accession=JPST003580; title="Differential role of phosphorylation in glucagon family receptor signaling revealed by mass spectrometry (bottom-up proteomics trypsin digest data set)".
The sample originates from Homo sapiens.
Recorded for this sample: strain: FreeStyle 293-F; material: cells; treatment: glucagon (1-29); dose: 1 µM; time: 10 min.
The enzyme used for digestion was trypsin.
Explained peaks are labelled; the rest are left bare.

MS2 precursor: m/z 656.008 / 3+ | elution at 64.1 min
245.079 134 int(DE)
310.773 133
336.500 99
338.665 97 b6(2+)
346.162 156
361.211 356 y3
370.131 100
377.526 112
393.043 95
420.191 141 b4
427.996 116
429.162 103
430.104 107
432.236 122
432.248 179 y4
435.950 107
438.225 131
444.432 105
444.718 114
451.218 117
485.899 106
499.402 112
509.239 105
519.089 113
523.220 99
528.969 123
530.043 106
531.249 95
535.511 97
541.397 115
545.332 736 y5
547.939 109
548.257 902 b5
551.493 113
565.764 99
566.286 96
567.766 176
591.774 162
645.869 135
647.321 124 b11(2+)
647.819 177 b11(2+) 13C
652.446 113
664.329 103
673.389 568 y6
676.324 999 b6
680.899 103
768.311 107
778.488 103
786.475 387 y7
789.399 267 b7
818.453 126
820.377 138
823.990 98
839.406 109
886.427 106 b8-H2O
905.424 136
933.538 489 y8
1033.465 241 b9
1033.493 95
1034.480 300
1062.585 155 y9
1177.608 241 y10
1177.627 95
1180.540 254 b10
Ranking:
1. (cam)-HPAGQQLDEFLQLAVDK (confidence 50%)
2. H(cam)PAGQQLDEFLQLAVDK (confidence 15%)